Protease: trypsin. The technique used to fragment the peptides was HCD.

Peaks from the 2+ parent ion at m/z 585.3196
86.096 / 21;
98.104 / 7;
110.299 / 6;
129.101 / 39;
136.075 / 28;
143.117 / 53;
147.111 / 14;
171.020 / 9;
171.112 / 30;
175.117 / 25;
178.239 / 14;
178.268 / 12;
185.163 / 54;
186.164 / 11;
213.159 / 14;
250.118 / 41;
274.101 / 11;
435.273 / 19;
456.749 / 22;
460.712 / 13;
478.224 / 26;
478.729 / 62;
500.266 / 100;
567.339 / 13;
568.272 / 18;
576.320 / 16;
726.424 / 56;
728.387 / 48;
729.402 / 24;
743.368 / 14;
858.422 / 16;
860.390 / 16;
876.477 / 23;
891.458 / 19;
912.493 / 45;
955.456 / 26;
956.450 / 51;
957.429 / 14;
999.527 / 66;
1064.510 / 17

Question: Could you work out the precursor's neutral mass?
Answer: 1168.625 Da, which is the difference m/z − 1.00728 multiplied by 2.

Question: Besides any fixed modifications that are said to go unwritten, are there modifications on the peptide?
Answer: None.

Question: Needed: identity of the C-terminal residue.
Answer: The residue is arginine (R).

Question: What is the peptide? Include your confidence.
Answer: {"GLSGEYKFLR": "confident"}

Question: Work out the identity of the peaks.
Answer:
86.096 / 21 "L/I immonium";
98.104 / 7 "none";
110.299 / 6 "none";
129.101 / 39 "none";
136.075 / 28 "Y immonium";
143.117 / 53 "a2";
147.111 / 14 "none";
171.020 / 9 "none";
171.112 / 30 "b2";
175.117 / 25 "y1";
178.239 / 14 "none";
178.268 / 12 "none";
185.163 / 54 "none";
186.164 / 11 "none";
213.159 / 14 "none";
250.118 / 41 "none";
274.101 / 11 "internal-SGE";
435.273 / 19 "y3";
456.749 / 22 "y7(2+)";
460.712 / 13 "none";
478.224 / 26 "none";
478.729 / 62 "none";
500.266 / 100 "y8(2+)";
567.339 / 13 "none";
568.272 / 18 "internal-EYKF";
576.320 / 16 "prec-18(2+)";
726.424 / 56 "y5";
728.387 / 48 "none";
729.402 / 24 "none";
743.368 / 14 "none";
858.422 / 16 "none";
860.390 / 16 "none";
876.477 / 23 "none";
891.458 / 19 "none";
912.493 / 45 "y7";
955.456 / 26 "none";
956.450 / 51 "none";
957.429 / 14 "none";
999.527 / 66 "y8";
1064.510 / 17 "none"